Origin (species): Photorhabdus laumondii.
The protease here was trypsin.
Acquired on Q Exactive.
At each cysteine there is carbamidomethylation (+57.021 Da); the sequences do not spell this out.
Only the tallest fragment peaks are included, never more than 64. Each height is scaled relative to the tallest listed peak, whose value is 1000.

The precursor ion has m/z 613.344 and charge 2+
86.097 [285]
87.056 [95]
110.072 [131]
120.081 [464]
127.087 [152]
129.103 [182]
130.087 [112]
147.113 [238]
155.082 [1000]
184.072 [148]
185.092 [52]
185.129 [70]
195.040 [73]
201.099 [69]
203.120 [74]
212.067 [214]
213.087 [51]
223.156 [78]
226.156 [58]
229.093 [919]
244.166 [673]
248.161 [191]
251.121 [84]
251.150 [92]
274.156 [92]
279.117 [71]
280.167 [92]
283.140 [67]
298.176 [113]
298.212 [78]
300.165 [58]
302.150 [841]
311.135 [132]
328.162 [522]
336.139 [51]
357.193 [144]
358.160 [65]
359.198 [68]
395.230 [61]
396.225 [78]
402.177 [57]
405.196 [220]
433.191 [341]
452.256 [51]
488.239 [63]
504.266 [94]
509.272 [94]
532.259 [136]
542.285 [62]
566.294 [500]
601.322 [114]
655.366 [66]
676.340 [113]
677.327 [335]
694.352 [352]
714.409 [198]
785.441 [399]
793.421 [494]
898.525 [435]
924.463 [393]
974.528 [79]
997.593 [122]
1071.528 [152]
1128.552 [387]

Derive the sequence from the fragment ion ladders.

Since the precursor at m/z 613.344 has charge 2+, its neutral mass is 1224.673 Da.

Start at 19.018 (water plus a proton) and follow the y series from the C-terminus:
y1 147.113: +128.095 = K
y2 244.166: +97.053 = P
y4 488.239: +244.073 = a gap (could be D + E, or M(+15.99) + P, in either order)
y5 601.322: +113.083 = L/I
y6 714.409: +113.087 = L/I
y7 785.441: +71.032 = A
y8 898.525: +113.084 = L/I
y9 997.593: +99.068 = V
MH+ minus the last y ion: 228.09 = a gap (could be M + P, or N + N, in either order)

Reading from the N-terminal end, the b series starts at a proton (1.007):
b2 229.093: +228.086 = a gap (could be M + P, or N + N, in either order)
b3 328.162: +99.069 = V

The steps fix (228.086 Da)VLALL(244.073 Da)PK, where a mass stands for residues that they leave open. Any L could be I.

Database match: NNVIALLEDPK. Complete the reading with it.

NN accounts for the 228.086 gap (calc. 228.086).
ED accounts for the 244.073 gap (calc. 244.070).
Peptide mass: 1224.671 Da (calculated).

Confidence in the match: confident
Assigned peaks: 86.097 [imm. L/I] | 87.056 [a1] | 129.103 [y1-H2O] | 130.087 [y1-NH3] | 147.113 [y1] | 201.099 [a2] | 212.067 [b2-NH3] | 226.156 [y2-H2O] | 229.093 [b2] | 244.166 [y2] | 298.212 [int. IAL] | 300.165 [a3] | 311.135 [b3-NH3] | 328.162 [b3] | 358.160 [int. LED] | 488.239 [y4] | 601.322 [y5] | 714.409 [y6] | 785.441 [y7] | 898.525 [y8] | 997.593 [y9]